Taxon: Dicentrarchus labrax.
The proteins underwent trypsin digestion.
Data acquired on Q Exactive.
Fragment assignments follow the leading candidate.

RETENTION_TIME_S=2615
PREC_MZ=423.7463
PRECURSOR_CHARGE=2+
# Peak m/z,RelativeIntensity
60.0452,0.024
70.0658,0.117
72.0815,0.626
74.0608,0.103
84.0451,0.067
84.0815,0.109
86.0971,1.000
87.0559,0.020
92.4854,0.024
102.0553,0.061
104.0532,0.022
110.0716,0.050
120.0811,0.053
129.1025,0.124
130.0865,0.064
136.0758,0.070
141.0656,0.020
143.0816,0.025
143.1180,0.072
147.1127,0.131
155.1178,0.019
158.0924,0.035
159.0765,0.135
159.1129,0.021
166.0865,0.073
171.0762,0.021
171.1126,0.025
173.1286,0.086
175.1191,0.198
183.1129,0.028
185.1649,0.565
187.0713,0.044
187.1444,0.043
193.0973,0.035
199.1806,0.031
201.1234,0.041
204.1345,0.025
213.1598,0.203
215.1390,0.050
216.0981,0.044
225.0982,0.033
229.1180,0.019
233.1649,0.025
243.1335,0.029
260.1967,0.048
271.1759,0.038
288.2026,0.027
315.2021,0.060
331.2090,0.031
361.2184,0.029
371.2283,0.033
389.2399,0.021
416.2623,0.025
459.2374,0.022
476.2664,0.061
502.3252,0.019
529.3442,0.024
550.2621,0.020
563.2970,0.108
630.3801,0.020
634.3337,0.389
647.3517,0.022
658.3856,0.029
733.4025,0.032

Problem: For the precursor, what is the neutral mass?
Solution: By the relation M = (m/z − 1.00728) × 2, M is 845.478 Da.

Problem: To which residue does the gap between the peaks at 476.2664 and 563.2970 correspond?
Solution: Gap: 87.0306 | Match: serine (S) | Residue mass: 87.0320

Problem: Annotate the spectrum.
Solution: {"60.0452": "immonium S", "72.0815": "immonium V", "86.0971": "immonium L/I", "104.0532": "immonium M", "141.0656": "internal-AS-H2O", "143.1180": "internal-VA-CO", "158.0924": "y1-NH3", "159.0765": "internal-AS", "171.1126": "internal-VA", "175.1191": "y1", "185.1649": "a2", "213.1598": "b2", "216.0981": "internal-ASG", "271.1759": "y2-NH3", "288.2026": "y2", "371.2283": "b4", "459.2374": "y4-NH3", "476.2664": "y4", "563.2970": "y5", "634.3337": "y6", "733.4025": "y7"}

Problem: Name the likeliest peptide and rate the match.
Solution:
1. LVASGMLR | 99%